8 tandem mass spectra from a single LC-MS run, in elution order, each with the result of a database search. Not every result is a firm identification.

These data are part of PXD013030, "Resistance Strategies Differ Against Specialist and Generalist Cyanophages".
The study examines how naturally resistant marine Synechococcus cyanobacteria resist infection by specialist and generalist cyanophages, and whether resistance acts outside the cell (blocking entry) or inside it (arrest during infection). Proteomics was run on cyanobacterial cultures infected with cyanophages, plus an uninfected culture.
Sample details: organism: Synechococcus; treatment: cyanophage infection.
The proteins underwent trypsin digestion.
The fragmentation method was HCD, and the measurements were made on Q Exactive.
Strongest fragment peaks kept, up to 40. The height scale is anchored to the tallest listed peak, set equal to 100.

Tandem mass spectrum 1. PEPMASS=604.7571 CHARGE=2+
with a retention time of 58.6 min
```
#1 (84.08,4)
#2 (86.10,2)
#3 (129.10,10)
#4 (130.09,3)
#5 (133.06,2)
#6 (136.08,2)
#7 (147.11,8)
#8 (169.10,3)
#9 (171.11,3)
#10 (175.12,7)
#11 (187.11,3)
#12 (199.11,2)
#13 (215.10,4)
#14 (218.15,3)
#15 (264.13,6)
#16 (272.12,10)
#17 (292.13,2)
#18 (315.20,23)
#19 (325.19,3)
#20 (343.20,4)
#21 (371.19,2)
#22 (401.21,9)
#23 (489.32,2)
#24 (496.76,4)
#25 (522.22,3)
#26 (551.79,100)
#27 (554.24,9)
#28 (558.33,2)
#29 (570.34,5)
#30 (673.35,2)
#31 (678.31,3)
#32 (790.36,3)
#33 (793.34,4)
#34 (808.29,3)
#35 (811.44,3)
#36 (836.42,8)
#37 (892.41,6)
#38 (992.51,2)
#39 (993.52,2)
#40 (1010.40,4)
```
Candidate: TPGC[+57.0215]YNDPER (prob. 75%)
Fragment assignments: Y immonium (136.08), a_2+ (171.11), y_1+ (175.12), b_2+ (199.11), y_3+ (401.21), y_6+ (793.34), b_7+ (808.29), y_8+ (1010.40)

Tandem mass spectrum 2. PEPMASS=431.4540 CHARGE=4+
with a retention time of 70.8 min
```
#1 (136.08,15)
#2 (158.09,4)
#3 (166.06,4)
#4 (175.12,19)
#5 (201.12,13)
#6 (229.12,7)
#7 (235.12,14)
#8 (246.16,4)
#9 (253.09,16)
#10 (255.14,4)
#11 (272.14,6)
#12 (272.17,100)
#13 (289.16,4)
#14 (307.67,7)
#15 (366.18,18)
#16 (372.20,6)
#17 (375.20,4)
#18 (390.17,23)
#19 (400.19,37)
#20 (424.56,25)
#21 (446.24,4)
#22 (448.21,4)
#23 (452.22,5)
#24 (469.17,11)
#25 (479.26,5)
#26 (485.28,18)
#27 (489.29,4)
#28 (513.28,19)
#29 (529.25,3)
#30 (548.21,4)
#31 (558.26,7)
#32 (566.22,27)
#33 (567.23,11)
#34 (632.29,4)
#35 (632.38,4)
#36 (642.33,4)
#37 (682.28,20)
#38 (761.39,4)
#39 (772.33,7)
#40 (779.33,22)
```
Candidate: IDHLYQDPHESDPR via the M+1 peak (prob. 90%)
Fragment assignments: Y immonium (136.08), y_1-NH3+ (158.09), y_1+ (175.12), a_2+ (201.12), b_2+ (229.12), y_2-NH3+ (255.14), y_2+ (272.17), b_3+ (366.18), HESD internal (469.17), b_4+ (479.26), PHESD internal (566.22), b_5+ (642.33)

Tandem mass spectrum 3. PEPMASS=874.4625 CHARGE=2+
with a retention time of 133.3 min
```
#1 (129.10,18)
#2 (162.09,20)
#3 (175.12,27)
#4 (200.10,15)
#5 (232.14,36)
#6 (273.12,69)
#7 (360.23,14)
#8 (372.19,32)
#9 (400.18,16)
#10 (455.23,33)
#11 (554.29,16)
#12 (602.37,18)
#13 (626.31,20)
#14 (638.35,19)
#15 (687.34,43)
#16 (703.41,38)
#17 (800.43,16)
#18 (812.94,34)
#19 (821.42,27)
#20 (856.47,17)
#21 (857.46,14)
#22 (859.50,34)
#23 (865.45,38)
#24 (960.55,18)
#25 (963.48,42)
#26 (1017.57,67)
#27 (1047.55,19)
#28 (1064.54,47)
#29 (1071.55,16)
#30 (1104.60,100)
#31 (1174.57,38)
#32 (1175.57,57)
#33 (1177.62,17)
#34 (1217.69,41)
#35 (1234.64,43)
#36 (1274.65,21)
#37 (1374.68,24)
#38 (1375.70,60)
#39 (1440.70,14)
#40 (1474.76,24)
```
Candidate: VGQ[+0.9840]SGTLSGTGVTGTLVGR (prob. 70%); alternatively VGQSGTLSGTGVTGTLVGR via the M+1 peak (prob. 5%)
Deamidation and a 13C precursor both add about 1 Da.
Fragment assignments under the best match: a_2+ (129.10), y_1+ (175.12), y_2+ (232.14), y_6+ (602.37), b_7-H2O+ (626.31), y_7+ (703.41), y_9+ (859.50), prec-H2O++ (865.45), y_10+ (960.55), y_11+ (1017.57), y_12+ (1104.60), y_13+ (1217.69)

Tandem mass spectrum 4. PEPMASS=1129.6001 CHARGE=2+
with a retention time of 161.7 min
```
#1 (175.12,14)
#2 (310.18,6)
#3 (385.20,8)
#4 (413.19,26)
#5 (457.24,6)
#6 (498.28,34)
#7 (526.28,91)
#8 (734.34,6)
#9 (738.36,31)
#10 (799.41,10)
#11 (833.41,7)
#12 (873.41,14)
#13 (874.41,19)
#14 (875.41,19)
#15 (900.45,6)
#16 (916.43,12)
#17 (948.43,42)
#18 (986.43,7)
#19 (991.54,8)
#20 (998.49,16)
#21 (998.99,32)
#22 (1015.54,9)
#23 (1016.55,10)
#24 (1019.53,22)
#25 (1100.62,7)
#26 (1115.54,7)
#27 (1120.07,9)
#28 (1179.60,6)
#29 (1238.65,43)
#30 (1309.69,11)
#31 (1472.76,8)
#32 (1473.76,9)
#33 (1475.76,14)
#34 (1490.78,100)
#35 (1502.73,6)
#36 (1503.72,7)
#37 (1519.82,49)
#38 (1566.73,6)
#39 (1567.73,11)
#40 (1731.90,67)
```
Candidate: FGAHLPDPLAPGALTPAQQAER via the M+1 peak (prob. 90%)
Fragment assignments: y_1+ (175.12), a_4+ (385.20), b_4+ (413.19), a_5+ (498.28), b_5+ (526.28), b_7+ (738.36), y_7+ (799.41), a_10+ (991.54), b_10+ (1019.53), y_12+ (1238.65), y_13+ (1309.69), y_15+ (1519.82), y_17+ (1731.90)

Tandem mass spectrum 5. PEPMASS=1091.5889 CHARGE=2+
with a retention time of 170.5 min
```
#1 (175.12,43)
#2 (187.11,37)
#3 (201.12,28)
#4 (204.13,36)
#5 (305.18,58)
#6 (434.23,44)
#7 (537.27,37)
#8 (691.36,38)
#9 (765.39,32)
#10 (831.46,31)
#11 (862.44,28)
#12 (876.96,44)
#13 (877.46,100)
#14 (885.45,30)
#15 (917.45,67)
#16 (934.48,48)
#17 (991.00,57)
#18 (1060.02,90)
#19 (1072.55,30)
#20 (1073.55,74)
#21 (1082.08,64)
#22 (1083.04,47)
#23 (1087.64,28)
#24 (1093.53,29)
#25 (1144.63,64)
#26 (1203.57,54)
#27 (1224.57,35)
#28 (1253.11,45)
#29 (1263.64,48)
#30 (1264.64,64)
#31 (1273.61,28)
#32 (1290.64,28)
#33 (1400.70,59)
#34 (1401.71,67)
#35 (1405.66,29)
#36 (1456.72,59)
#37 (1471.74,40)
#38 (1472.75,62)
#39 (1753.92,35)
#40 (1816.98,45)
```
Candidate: VTINPALAHGISSEVGSIETGK via the M+2 peak (prob. 90%)
Fragment assignments: y_2-NH3+ (187.11), b_2+ (201.12), y_2+ (204.13), y_3+ (305.18), y_4+ (434.23), y_7+ (691.36), y_18++ (876.96), y_18++ isotope (877.46), prec-NH3++ (1082.08), b_11+ (1087.64), y_11+ (1093.53), y_13+ (1263.64), y_13+ isotope (1264.64), y_14+ (1400.70), y_14+ isotope (1401.71), y_15+ (1471.74), y_15+ isotope (1472.75)

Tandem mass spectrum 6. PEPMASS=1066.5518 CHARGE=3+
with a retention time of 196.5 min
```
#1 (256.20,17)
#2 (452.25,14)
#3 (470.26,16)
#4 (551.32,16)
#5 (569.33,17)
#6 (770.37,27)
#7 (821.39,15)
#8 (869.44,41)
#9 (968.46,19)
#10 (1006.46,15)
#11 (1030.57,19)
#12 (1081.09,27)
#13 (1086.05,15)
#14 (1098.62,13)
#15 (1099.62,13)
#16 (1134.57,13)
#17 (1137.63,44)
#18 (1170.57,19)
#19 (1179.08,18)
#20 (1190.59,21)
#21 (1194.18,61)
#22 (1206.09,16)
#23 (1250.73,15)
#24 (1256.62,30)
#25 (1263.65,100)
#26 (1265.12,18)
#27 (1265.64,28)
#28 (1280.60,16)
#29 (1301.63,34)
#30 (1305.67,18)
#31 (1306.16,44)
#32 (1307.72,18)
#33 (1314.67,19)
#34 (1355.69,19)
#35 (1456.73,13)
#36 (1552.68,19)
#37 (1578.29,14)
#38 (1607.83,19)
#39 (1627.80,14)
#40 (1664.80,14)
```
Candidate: no confident match

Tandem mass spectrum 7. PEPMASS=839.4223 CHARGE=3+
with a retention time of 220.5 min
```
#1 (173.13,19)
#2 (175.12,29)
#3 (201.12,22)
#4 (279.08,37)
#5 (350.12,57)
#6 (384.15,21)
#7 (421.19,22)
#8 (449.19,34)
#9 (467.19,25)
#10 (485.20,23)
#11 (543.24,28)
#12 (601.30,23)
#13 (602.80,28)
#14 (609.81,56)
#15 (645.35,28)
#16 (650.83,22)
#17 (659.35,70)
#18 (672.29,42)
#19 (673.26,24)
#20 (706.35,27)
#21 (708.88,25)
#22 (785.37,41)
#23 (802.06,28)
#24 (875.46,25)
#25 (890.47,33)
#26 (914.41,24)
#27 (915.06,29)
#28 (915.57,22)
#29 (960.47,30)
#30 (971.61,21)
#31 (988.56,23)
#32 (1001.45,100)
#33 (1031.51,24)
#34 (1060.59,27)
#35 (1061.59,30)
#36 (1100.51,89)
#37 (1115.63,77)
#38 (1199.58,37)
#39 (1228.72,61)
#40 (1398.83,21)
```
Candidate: [+57.0215]-LPFFGEKDLNVVVSELEAC[+57.0215]HR (prob. 25%); alternatively LPFFGEK[+57.0215]DLNVVVSELEAC[+57.0215]HR (prob. 10%)
Same sequence; the site is what is uncertain.
Fragment assignments under the best match: y_1+ (175.12), y_4+ (543.24), b_10-NH3++ (601.30), b_10++ (609.81), b_11-NH3++ (650.83), b_11++ (659.35), y_5+ (672.29), PFFGEK internal (706.35), b_12++ (708.88), y_6+ (785.37), y_7+ (914.41), y_8+ (1001.45), y_9+ (1100.51), y_10+ (1199.58)

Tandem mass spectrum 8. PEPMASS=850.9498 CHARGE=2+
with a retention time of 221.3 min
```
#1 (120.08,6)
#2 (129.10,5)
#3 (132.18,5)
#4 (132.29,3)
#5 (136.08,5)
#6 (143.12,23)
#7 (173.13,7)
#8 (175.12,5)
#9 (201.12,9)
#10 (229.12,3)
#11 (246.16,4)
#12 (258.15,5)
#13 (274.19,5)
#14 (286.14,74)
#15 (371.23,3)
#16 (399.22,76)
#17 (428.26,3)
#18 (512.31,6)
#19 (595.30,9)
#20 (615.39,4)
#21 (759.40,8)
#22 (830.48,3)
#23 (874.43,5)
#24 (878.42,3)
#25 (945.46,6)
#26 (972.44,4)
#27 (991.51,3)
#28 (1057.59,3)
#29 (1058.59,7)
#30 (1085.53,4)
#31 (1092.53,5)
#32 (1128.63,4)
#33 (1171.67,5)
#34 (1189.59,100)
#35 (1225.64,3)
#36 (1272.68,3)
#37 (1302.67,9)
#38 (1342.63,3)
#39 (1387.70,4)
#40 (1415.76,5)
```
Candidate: [+57.0215]-LDLLPFADAELAEAR (prob. 65%); alternatively LD[+57.0215]LLPFADAELAEAR (prob. 5%)
Same sequence; the site is what is uncertain.
Fragment assignments under the best match: F immonium (120.08), a_1+ (143.12), y_1+ (175.12), DL-CO internal (201.12), DL internal (229.12), y_2+ (246.16), a_2+ (258.15), b_2+ (286.14), a_3+ (371.23), b_3+ (399.22), b_4+ (512.31), y_11++ (595.30), y_7+ (759.40), y_8+ (874.43), y_9+ (945.46), y_10+ (1092.53), y_11+ (1189.59), y_12+ (1302.67), y_13+ (1415.76)